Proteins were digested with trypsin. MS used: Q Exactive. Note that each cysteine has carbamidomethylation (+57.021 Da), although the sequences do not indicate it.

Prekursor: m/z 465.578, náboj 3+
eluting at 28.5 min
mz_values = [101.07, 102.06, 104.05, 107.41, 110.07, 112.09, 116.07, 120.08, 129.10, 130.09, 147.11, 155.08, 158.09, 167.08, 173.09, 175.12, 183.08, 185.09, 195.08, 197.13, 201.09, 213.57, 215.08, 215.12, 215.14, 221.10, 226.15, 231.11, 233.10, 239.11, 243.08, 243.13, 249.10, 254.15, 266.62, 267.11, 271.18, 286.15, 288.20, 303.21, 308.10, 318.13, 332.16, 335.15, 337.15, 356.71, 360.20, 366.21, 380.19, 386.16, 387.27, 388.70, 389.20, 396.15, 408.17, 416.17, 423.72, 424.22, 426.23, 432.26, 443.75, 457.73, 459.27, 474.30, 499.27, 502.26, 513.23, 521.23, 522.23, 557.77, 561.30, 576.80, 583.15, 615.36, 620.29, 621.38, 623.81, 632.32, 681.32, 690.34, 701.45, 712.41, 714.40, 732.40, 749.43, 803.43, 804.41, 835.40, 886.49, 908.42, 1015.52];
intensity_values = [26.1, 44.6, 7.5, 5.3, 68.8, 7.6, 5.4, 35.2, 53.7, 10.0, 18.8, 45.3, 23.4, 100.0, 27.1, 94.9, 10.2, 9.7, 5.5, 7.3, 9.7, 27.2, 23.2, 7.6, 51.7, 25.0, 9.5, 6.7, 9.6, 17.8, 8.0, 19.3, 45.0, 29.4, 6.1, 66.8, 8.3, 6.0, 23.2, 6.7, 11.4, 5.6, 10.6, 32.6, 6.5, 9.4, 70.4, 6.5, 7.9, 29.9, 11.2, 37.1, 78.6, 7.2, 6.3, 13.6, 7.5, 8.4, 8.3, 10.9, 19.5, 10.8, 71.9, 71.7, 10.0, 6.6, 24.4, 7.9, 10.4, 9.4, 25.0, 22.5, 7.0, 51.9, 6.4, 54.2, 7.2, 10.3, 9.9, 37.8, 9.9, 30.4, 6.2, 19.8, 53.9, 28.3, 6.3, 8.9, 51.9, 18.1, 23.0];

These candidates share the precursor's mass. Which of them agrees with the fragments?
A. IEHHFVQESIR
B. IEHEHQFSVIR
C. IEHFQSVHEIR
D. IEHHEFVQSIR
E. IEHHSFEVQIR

IEHEHQFSVIR, listed as B. Matched b and y fragment ions: 6 for A, 11 for B, 6 for C, 7 for D and 6 for E.

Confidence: high
Annotated peaks:
101.07  Q immonium
102.06  E immonium
110.07  H immonium
112.09  R-NH3 immonium
120.08  F immonium
158.09  y1-NH3
175.12  y1
215.14  a2
243.13  b2
271.18  y2-NH3
288.20  y2
366.21  y6-H2O++
380.19  b3
387.27  y3
396.15  internal EHE
443.75  y7++
474.30  y4
499.27  y8-H2O++
576.80  y9++
632.32  y10-H2O++
732.40  y6-NH3
749.43  y6
886.49  y7
1015.52  y8
Further peaks fit a co-eluting peptide: EMEAELEEERK, 3+, precursor 464.88. Ions: y1 147.11, y2 303.21, y3 432.26, y4 561.30, y5 690.34, y6 803.43